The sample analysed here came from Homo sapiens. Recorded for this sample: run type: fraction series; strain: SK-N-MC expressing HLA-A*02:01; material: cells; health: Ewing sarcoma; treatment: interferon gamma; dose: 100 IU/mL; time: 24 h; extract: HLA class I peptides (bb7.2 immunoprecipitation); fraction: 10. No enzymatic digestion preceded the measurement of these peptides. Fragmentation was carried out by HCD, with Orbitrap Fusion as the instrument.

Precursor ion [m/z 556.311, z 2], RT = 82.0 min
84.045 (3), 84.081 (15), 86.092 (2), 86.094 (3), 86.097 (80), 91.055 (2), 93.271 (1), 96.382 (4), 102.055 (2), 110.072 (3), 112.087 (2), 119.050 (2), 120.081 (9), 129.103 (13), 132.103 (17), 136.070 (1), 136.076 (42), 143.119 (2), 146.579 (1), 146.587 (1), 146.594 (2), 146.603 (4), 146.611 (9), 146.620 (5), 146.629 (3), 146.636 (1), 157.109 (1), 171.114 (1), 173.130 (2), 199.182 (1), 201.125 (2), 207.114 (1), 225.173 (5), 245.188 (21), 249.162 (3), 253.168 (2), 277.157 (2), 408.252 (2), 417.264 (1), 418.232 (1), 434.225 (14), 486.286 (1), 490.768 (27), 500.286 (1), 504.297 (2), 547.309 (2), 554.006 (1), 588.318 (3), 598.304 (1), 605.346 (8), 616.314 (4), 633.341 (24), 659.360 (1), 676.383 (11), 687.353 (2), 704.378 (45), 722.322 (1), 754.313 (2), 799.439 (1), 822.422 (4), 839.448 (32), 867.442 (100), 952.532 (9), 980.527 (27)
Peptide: RIFSEAYLL
Confidence: 99%
PTMs: none
Matched intensity: 82%
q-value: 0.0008
From protein: Zinc finger protein 292 (ZNF292, O60281)
Taxon: Homo sapiens
Precursor neutral mass: 1110.607 Da
Residues whose order the peaks leave open: R1-F3
Peak labels:
84.045 3 imm(E-H2O)
84.081 15 unknown
86.092 2 unknown
86.094 3 unknown
86.097 80 imm(L/I)
91.055 2 unknown
93.271 1 unknown
96.382 4 unknown
102.055 2 imm(E)
110.072 3 unknown
112.087 2 imm(R-NH3)
119.050 2 unknown
120.081 9 imm(F)
129.103 13 unknown
132.103 17 y1
136.070 1 unknown
136.076 42 imm(Y)
143.119 2 unknown
146.579 1 unknown
146.587 1 unknown
146.594 2 unknown
146.603 4 unknown
146.611 9 unknown
146.620 5 unknown
146.629 3 unknown
146.636 1 unknown
157.109 1 unknown
171.114 1 unknown
173.130 2 unknown
199.182 1 unknown
201.125 2 unknown
207.114 1 unknown
225.173 5 unknown
245.188 21 y2
249.162 3 int YL-CO
253.168 2 b2-NH3
277.157 2 int YL
408.252 2 y3
417.264 1 b3
418.232 1 unknown
434.225 14 b7(2+)
486.286 1 b4-H2O
490.768 27 b8(2+)
500.286 1 unknown
504.297 2 b4
547.309 2 p-H2O(2+)
554.006 1 unknown
588.318 3 unknown
598.304 1 unknown
605.346 8 a5
616.314 4 b5-NH3
633.341 24 b5
659.360 1 unknown
676.383 11 a6
687.353 2 b6-NH3
704.378 45 b6
722.322 1 unknown
754.313 2 unknown
799.439 1 unknown
822.422 4 unknown
839.448 32 a7
867.442 100 b7
952.532 9 a8
980.527 27 b8